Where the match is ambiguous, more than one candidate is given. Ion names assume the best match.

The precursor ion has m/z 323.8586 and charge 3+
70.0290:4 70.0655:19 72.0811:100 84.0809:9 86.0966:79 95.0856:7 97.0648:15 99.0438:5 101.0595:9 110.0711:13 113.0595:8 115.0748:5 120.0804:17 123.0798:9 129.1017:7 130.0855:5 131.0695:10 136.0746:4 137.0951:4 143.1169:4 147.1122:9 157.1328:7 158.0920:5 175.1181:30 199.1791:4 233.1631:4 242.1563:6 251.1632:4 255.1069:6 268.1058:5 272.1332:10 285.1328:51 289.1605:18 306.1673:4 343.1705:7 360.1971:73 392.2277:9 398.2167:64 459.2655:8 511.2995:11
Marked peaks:
* 175.1181 = y1
* 289.1605 = y2
* 360.1971 = y3
* 459.2655 = y4
* 285.1328 = b2
* 398.2167 = b3
* 511.2995 = b4
* 158.0920 = y1-17
* 272.1332 = y2-17
* 343.1705 = y3-17
* 72.0811 = imm V
* 86.0966 = imm L/I
* 110.0711 = imm H
* 120.0804 = imm F
Peptide call: FHLLVANR
P(correct): 0.99
Runners-up: none
PTMs: none | Molecular formula: C45H72N14O10 | Monoisotopic mass: 968.5556 Da | Bonds covered: 6 of 7 | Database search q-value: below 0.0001 | Source protein: TOM1-like protein 2 (Tom1l2, Q5SRX1) | Location: 85-92

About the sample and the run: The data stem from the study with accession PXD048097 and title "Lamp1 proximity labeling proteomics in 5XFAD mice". Species: Mus musculus. Experimental condition: treatment: proximity labeling with Lamp1 bait. Enzyme: trypsin. Spectra were recorded on Q Exactive using HCD fragmentation.